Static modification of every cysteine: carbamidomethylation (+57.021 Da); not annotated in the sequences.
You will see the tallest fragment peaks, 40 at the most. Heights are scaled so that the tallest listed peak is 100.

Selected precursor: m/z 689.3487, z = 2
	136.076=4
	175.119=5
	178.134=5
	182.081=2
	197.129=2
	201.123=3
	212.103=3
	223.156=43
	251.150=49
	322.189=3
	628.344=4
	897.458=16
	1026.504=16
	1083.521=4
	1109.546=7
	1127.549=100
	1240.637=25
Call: HLTEGNQYLFR
Conf.: confident, 99%
Molecular formula: C62H92N18O18; Precursor mass error: -0.6 ppm; Share of listed intensity explained: 92%; Species: Mus musculus; Measured neutral mass: 1376.683 Da; Stretches of unproven order: G5-L9
Interpreted peaks:
| m/z | ion |
|---|---|
| 136.076 | Imm-Y |
| 175.119 | y1+ |
| 223.156 | a2+ |
| 251.150 | b2+ |
| 322.189 | y2+ |
| 897.458 | y7+ |
| 1026.504 | y8+ |
| 1109.546 | y9-H2O+ |
| 1127.549 | y9+ |
| 1240.637 | y10+ |

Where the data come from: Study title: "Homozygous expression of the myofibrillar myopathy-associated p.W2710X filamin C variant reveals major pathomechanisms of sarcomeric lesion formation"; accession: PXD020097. Sample species: Mus musculus. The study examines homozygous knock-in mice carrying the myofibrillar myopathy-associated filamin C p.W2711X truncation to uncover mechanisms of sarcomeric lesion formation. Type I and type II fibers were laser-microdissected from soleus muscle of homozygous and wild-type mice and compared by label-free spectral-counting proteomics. The sample: material: soleus muscle fiber sarcoplasm, laser-microdissected; extract: tryptic digest. The digesting enzyme was trypsin. The instrument in this experiment was Q Exactive.